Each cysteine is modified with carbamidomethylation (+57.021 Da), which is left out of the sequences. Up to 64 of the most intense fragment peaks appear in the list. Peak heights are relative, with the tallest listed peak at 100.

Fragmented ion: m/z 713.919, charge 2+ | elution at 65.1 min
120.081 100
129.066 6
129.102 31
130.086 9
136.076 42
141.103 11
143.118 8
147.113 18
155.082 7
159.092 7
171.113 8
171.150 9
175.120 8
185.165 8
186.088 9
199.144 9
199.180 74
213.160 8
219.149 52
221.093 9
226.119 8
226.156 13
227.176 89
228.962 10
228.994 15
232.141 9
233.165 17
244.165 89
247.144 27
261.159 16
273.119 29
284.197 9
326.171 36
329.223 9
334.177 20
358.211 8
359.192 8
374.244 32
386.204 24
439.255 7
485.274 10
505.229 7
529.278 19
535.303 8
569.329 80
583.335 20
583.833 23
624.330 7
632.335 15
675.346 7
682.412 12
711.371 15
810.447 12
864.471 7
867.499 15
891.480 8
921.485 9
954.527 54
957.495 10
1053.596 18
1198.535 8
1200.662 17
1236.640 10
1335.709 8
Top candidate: ILFVSGQIPLDPK [near certain]
Modified residues: none | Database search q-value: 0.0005 | Residues whose order the peaks leave open: G6-Q7, P9-L10
Identified fragments: {"147.113": "y1", "244.165": "y2", "359.192": "y3", "569.329": "y5", "682.412": "y6", "867.499": "y8", "954.527": "y9", "1053.596": "y10", "1200.662": "y11", "227.176": "b2", "374.244": "b3", "129.102": "y1-H2O", "130.086": "y1-NH3", "226.156": "y2-H2O", "199.180": "a2", "219.149": "int(FV-CO)", "233.165": "int(LF-CO)", "247.144": "int(FV)", "261.159": "int(LF)", "326.171": "int(PLD)", "334.177": "int(FVS)", "439.255": "int(IPLD)", "120.081": "immonium F"}
Apparently also in the isolation window: AGGSINDTQLIYGIIVDKEVVHPGMPK (4+), giving b2 129.066, b3 186.088, b4 273.119, b5 386.204, y5 529.278, y8 864.471, y11 1236.640, y12 1335.709

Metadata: Sample conditions: organism: Metallosphaera javensis; material: whole cells; treatment: none (host monoculture). Digestion was done with trypsin. The fragmentation method was HCD, and the measurements were made on Orbitrap Exploris 480.